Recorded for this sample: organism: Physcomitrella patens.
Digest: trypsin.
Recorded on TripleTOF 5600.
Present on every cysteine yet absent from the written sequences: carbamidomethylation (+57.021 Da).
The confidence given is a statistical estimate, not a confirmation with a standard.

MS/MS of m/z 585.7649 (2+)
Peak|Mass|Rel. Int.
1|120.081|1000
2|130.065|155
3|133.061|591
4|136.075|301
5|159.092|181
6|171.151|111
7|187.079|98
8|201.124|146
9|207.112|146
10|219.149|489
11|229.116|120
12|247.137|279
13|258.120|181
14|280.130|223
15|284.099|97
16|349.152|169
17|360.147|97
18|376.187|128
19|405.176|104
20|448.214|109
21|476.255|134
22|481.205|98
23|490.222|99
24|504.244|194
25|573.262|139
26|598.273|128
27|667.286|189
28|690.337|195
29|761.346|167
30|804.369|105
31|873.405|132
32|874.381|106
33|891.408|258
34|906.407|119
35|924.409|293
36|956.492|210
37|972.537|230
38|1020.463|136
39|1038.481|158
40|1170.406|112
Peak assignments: 133.061 [y1 +N], 280.130 [y2 +F], 481.205 [y4 +NS], 667.286 [y5 +W], 376.187 [b3 +FVE], 504.244 [b5 +GA], 804.369 [b7 +WN], 891.408 [b8 +S], 1038.481 [b9 +F], 349.152 [y3-H2O], 874.381 [b8-NH3], 1020.463 [b9-H2O], 219.149 [a2], 476.255 [a5], 120.081 [Imm-F], 159.092 [Imm-W]
Best match: FVEGAWNSFN
ID confidence: 99%
Alternatives: none
Modified residues: none
Bond coverage: 6 of 9
Neutral mass: 1169.515 Da
Specificity: one end was not made by the enzyme
Residues the ladder does not order: F1-E3, G4-A5